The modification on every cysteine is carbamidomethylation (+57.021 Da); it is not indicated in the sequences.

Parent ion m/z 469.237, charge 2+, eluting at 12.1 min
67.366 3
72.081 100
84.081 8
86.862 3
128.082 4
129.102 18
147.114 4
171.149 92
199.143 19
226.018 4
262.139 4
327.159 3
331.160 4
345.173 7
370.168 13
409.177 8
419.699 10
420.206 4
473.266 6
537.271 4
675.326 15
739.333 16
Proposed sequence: VVSDKM[Oxidation]DK
Certainty: confident, 99%
Alternatives: none
Formula: C38H68N10O15S
Explained intensity: 86%
Bonds covered: 6 of 7
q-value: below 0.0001
Protein: Small ribosomal subunit protein uS17 (rpsQ, Q04MM7)
Measured neutral mass: 936.459 Da
Order not shown by the fragments: S3-D4
Fragment ions:
72.081,Imm-V
84.081,Imm-K-NH3
129.102,y1-H2O+
147.114,y1+
171.149,a2+
199.143,b2+
262.139,y2+
331.160,int(SDK)
370.168,y6++
409.177,y3+
419.699,y7++
537.271,y4+
739.333,y6+

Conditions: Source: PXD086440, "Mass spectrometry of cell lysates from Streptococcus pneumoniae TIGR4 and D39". Species in the dataset: Streptococcus pneumoniae TIGR4 and Streptococcus pneumoniae D39. The protease here was trypsin. The instrument in this experiment was Q Exactive HF.